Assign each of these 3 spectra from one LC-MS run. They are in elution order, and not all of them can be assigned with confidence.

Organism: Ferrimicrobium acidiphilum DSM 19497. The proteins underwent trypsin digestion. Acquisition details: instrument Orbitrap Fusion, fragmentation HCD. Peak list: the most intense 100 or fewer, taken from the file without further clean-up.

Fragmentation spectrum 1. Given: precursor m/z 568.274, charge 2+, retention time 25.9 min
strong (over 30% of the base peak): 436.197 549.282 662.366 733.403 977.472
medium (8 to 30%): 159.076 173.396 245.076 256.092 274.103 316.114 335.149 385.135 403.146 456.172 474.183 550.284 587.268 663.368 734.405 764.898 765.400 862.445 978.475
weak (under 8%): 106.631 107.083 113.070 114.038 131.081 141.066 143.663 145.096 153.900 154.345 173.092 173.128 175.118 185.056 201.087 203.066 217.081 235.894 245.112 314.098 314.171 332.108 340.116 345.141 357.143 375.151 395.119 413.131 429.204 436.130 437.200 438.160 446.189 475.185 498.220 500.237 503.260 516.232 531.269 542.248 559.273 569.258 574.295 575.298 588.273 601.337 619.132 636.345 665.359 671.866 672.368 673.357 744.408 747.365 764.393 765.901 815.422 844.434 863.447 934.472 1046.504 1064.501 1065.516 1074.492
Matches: {"ASDQ[Deamidated]AILTC[Carbamidomethyl]R": 0.99}
Order taken from the database: none
Assigned peaks:
175.118  y1
335.149  y2
436.197  y3
549.282  y4
662.366  y5
733.403  y6
862.445  y7
977.472  y8
1064.501  y9
159.076  b2
274.103  b3
403.146  b4
474.183  b5
587.268  b6
531.269  y4-H2O
844.434  y7-H2O
141.066  b2-H2O
256.092  b3-H2O
385.135  b4-H2O
456.172  b5-H2O
131.081  a2
375.151  a4
446.189  a5
559.273  precursor-H2O++
173.092  int(Q[Deamidated]A-CO)
185.056  int(SD-H2O)
201.087  int(Q[Deamidated]A)
203.066  int(SD)
217.081  int(DQ[Deamidated]-CO)
245.076  int(DQ[Deamidated])
314.098  int(SDQ[Deamidated]-H2O)
314.171  int(Q[Deamidated]AI)
316.114  int(DQ[Deamidated]A)
332.108  int(SDQ[Deamidated])
437.200  y3 M+1
475.185  b5 M+1
550.284  y4 M+1
588.273  b6 M+1
663.368  y5 M+1
734.405  y6 M+1
863.447  y7 M+1
978.475  y8 M+1

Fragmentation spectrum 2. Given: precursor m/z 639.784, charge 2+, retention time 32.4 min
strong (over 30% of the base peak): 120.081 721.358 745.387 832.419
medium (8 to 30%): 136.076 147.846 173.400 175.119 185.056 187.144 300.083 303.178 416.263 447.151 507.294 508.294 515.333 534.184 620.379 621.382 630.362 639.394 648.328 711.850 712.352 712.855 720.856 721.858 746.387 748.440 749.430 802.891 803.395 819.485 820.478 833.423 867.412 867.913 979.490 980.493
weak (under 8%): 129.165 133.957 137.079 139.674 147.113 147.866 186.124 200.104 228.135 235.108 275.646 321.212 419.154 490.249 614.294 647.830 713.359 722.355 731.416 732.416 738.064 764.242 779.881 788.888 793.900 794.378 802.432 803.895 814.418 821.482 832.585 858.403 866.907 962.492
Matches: {"SN[Ammonia-loss]DFSDDVIQR": 0.70}
Assigned peaks:
175.119  y1
303.178  y2
416.263  y3
515.333  y4
630.362  y5
745.387  y6
832.419  y7
979.490  y8
490.249  y8++
185.056  b2
300.083  b3
447.151  b4
534.184  b5
764.242  b7
814.418  y7-H2O
419.154  a4
235.108  int(FS)
120.081  F immonium
746.387  y6 M+1
833.423  y7 M+1
980.493  y8 M+1

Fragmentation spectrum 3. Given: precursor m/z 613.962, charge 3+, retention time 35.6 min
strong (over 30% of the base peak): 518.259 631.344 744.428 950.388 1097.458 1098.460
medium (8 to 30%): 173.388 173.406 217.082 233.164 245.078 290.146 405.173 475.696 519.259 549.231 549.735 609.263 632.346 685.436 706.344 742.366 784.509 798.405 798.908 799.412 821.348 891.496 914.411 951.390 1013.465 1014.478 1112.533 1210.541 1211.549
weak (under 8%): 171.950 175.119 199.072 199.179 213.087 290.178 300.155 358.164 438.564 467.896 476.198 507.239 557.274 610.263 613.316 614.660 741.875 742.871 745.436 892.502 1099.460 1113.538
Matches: {"DELADALVVADHDDSVR": 0.90}
Order taken from the database: D1-E2, D5-V8, A10-D11, H12-V16
Assigned peaks:
175.119  y1
914.411  y8
1013.465  y9
507.239  y9++
706.344  y13++
741.875  y14++
798.405  y15++
245.078  b2
358.164  b3
1112.533  b11
217.082  a2
798.908  y15++ M+1
799.412  y15++ M+2
1113.538  b11 M+1